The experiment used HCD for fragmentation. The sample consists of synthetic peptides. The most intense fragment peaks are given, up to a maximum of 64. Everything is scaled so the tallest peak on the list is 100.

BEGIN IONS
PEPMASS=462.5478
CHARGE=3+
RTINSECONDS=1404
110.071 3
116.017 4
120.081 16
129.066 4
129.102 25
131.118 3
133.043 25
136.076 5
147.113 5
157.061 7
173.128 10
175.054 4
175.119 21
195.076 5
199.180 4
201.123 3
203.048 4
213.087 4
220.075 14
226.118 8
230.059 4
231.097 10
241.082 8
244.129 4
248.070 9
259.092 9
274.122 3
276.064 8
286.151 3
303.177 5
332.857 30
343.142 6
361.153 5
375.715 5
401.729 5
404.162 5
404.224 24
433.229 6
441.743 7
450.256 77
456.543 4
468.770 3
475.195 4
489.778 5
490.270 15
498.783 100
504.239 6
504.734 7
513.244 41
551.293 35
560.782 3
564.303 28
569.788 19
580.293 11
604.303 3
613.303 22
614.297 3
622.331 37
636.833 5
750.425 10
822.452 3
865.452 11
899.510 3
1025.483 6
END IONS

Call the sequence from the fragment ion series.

The precursor has m/z 462.5478 and charge 3+, which gives a neutral mass of 1384.622 Da.

The y ladder begins at 19.018 (water plus a proton) and is read from the C-terminus:
y1 175.119: +156.101 = R
y2 303.177: +128.058 = Q
y3 404.224: +101.047 = T
y4 551.293: +147.069 = F
y5 622.331: +71.038 = A
y6 750.425: +128.094 = K
y7 865.452: +115.027 = D
y8 1025.483: +160.031 = C(+57.02)
MH+ minus the last y ion: 360.15 = unidentified residues

Reading the b ions from the N-terminus, with a proton (1.007) as the start:
b2 248.070: +247.063 = a gap that may be C(+57.02) + S (this step gives no order)
b3 361.153: +113.083 = L/I

Reading, N- to C-terminus: [247.063]LC[Carbamidomethyl]DKAFTQR (unresolved stretches are given as masses). I and L are not distinguished.

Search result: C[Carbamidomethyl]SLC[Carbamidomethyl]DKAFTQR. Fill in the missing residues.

C[Carbamidomethyl]S accounts for the 247.063 gap (calc. 247.063).
The whole peptide comes to 1384.623 Da, against 1384.622 measured.

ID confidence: 99%
Peaks accounted for: 120.081: immonium F | 133.043: a1 | 173.128: SL-28 internal | 175.119: y1 | 201.123: SL internal | 220.075: a2 | 230.059: b2-18 | 244.129: DK internal | 248.070: b2 | 274.122: LC[Carbamidomethyl] internal | 276.064: C[Carbamidomethyl]D internal | 286.151: y2-17 | 303.177: y2 | 343.142: b3-18 | 361.153: b3 | 375.715: y6^2+ | 404.162: C[Carbamidomethyl]DK internal | 404.224: y3 | 433.229: y7^2+ | 456.543: precursor-18^3+ | 475.195: C[Carbamidomethyl]DKA internal | 504.239: y8-18^2+ | 504.734: y8-17^2+ | 513.244: y8^2+ | 551.293: y4 | 560.782: y9-18^2+ | 569.788: y9^2+ | 604.303: y10-18^2+ | 613.303: y10^2+ | 622.331: y5 | 750.425: y6 | 865.452: y7 | 1025.483: y8